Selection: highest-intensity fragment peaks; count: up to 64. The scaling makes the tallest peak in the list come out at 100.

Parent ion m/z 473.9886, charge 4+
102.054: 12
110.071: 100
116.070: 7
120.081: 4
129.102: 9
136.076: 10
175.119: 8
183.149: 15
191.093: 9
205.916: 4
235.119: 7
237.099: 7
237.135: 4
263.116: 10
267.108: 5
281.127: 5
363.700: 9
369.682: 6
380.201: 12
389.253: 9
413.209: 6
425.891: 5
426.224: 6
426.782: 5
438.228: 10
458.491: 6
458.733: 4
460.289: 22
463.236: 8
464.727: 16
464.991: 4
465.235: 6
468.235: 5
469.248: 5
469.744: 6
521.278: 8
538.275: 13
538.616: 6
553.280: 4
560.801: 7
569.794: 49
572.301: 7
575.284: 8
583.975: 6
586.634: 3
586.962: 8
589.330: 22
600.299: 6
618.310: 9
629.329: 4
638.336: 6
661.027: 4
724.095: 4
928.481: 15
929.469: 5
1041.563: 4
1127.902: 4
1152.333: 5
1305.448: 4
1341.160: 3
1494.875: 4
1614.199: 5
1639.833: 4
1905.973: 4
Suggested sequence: [Acetyl]-THVTHHPLSDHEATLR, 50%; alternatively [Acetyl]-THVTHHPISDHEATLR, 50%
Peak labels for the leading candidate:
ion	m/z
y1+	175.119
y3+	389.253
y4+	460.289
y5+	589.330
y6++	363.700
y8++	464.727
y9++	521.278
y10++	569.794
y10+++	380.201
y11++	638.336
y11+++	425.891
y14+++	538.275
y15+++	583.975
y15++++	438.228
b2+	281.127
b5+	618.310
y5-NH3+	572.301
y10-H2O++	560.801
y11-H2O++	629.329
b2-H2O+	263.116
b4-H2O+	463.236
b5-H2O+	600.299
b10-H2O++	575.284
a1+	116.070
int HP	235.119
int HV	237.135
int HE	267.108
imm E	102.054
imm H	110.071
y11+++ isotope	426.224

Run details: Species sampled: Homo sapiens. Proteolysis was carried out with trypsin. Fragment ions were generated by HCD.